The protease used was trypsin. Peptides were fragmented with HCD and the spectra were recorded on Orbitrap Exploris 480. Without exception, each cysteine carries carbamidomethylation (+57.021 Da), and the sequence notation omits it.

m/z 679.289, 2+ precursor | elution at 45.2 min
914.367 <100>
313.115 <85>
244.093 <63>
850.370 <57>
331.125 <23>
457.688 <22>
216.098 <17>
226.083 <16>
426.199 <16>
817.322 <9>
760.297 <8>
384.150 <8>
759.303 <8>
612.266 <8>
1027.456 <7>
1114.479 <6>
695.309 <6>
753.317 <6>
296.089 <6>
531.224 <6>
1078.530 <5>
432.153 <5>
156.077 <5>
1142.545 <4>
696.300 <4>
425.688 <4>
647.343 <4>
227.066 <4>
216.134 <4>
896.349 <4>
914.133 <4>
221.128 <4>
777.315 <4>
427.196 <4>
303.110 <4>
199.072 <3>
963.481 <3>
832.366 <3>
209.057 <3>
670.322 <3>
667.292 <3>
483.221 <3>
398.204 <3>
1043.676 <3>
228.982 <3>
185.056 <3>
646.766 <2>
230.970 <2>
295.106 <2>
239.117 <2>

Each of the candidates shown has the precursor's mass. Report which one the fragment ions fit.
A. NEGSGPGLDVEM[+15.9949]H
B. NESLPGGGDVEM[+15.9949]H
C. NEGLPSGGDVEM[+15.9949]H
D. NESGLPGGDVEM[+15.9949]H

Selected: B, NESLPGGGDVEM[+15.9949]H. Match counts for b and y ions: 6 for A, 12 for B, 7 for C and 9 for D.

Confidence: confident, 99%
Annotated peaks: {"156.08": "y1", "216.10": "a2", "226.08": "b2-H2O", "227.07": "b2-NH3", "244.09": "b2", "303.11": "y2", "313.12": "b3-H2O", "331.13": "b3", "384.15": "int. PGGGD", "425.69": "y9-CH4SO^2", "426.20": "b4-H2O", "432.15": "y3", "457.69": "y9^2", "483.22": "int. PGGGDV", "531.22": "y4", "695.31": "b8-NH3", "696.30": "y7-CH4SO", "753.32": "y8-CH4SO", "760.30": "y7", "817.32": "y8", "850.37": "y9-CH4SO", "896.35": "y9-H2O", "914.37": "y9", "1027.46": "y10", "1114.48": "y11"}